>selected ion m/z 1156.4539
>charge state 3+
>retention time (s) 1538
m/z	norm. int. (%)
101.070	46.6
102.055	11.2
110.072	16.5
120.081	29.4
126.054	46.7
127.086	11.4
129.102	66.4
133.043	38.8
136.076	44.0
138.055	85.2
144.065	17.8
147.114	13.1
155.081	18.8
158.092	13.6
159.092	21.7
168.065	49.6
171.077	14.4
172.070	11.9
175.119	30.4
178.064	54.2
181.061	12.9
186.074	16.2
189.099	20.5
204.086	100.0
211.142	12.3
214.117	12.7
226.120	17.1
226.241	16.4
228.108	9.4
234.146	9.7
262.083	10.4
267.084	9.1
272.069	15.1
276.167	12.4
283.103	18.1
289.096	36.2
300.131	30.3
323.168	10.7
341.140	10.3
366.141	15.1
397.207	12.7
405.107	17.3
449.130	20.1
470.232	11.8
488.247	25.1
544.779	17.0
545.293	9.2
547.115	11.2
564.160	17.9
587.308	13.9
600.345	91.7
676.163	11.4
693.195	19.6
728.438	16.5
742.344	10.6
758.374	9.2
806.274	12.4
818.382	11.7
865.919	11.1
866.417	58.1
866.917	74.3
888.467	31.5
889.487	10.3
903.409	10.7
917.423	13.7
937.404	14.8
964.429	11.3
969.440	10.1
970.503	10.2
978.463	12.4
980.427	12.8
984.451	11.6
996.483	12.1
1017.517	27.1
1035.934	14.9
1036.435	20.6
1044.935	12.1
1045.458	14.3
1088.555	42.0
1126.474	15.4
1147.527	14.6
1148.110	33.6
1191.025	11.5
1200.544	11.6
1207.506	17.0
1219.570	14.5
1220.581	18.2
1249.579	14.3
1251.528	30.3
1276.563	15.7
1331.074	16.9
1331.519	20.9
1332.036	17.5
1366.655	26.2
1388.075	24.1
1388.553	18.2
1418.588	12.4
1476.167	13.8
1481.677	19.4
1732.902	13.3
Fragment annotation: 175.119: y1 +R | 276.167: y2 +T | 600.345: y5 +PQV | 728.438: y6 +K | 888.467: y7 +C(cam) | 1017.517: y8 +E | 1088.555: y9 +A | 544.779: y9^2+ | 1219.570: y10 +M | 1366.655: y11 +F | 1481.677: y12 +D | 980.427: y16^2+ | 1044.935: y17^2+ +Q(deam) | 1126.474: y18^2+ +Y | 1251.528: y20^2+ +SY | 1331.519: y21^2+ +C(cam) | 1388.075: y22^2+ +L | 289.096: b2 +C(cam)Q | 449.130: b3 +C(cam) | 564.160: b4 +D | 693.195: b5 +E | 806.274: b6 +L | 158.092: y1-NH3 | 1035.934: y17-H2O^2+ | 1036.435: y17-NH3^2+ | 272.069: b2-NH3 | 676.163: b5-NH3 | 133.043: a1 | 405.107: int. C(cam)DE | 101.070: imm. Q | 102.055: imm. E | 120.081: imm. F | 136.076: imm. Y | 1220.581: y10 M+1
Candidate peptides:
1. C(cam)QC(cam)DELC(cam)SYYQ(deam)SC(cam)C(cam)ADFMAEC(cam)KPQVTR (0.80)
2. C(cam)QC(cam)DELC(cam)SYYQSC(cam)C(cam)ADFMAEC(cam)KPQVTR as its M+1 isotope (0.10)
Precursor neutral mass: 3466.340 Da

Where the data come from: Enzyme: trypsin. Acquisition was done on Orbitrap Exploris 480.